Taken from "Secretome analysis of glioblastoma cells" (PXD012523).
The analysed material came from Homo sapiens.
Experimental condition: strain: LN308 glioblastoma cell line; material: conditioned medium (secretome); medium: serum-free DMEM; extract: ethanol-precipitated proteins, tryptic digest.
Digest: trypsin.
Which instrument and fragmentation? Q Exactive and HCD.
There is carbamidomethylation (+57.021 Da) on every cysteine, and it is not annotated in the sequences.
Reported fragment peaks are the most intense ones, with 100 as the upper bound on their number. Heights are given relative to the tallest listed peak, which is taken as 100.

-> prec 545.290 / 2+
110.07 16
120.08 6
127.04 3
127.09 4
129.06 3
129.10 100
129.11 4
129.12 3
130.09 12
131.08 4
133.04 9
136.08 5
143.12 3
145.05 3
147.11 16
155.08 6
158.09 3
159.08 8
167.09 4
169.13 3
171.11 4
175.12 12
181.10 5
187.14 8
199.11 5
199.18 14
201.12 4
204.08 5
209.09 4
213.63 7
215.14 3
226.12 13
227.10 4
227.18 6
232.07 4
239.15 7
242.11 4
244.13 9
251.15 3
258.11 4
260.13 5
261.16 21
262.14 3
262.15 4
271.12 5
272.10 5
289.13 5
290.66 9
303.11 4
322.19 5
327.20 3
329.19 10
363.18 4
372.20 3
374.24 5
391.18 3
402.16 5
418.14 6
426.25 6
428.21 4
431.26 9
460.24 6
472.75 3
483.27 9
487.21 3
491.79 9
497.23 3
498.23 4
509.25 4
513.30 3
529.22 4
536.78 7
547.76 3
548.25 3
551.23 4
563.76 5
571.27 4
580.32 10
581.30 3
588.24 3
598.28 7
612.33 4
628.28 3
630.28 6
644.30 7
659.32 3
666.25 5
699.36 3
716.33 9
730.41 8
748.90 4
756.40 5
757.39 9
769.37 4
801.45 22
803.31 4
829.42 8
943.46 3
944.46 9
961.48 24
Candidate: KCAADLGLNK [very strong]
Calculated mass: 1088.5648 Da; Matched intensity: 43%; Species: Homo sapiens; Precursor neutral mass: 1088.565 Da; Residues whose order the peaks leave open: A4-L6
Assignments:
  129.10 y1-H2O
  130.09 y1-NH3
  133.04 C(cam) immonium
  147.11 y1
  244.13 y2-NH3
  261.16 y2
  271.12 b2-H2O
  272.10 b2-NH3
  289.13 b2
  303.11 int(CAA)
  374.24 y3
  418.14 int(CAAD)
  431.26 y4
  536.78 precursor-NH3++
  659.32 b6
  716.33 b7
  730.41 y7
  801.45 y8
  829.42 b8
  943.46 b9
  944.46 y9-NH3
  961.48 y9